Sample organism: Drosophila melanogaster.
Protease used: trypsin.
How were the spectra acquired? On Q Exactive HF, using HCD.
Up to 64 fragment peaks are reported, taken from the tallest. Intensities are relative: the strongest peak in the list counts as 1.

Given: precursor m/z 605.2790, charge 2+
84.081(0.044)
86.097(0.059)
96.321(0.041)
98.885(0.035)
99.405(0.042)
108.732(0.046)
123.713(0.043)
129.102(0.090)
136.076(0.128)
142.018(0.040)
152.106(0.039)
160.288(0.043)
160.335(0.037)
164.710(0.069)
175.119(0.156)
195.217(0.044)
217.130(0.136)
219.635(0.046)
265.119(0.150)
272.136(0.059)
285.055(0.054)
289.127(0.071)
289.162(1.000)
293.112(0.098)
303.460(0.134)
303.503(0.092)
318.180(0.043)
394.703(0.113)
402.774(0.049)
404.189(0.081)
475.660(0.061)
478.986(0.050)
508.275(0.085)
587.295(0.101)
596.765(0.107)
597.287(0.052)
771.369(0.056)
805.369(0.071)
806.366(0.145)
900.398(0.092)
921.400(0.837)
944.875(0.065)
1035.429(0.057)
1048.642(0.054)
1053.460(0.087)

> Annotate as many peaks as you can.
y1+ (175.119), y2+ (289.162), y3+ (404.189), y6++ (394.703), b2+ (293.112), b6+ (806.366), b7+ (921.400), b8+ (1035.429), y2-NH3+ (272.136), y6-NH3+ (771.369), a2+ (265.119), p-NH3++ (596.765), immonium L/I (86.097), immonium Y (136.076)

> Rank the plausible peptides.
1. YEELRDDNR (prob. 0.98)

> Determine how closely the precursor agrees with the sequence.
By calculation the m/z is 605.2784, which means an error of +1.0 ppm.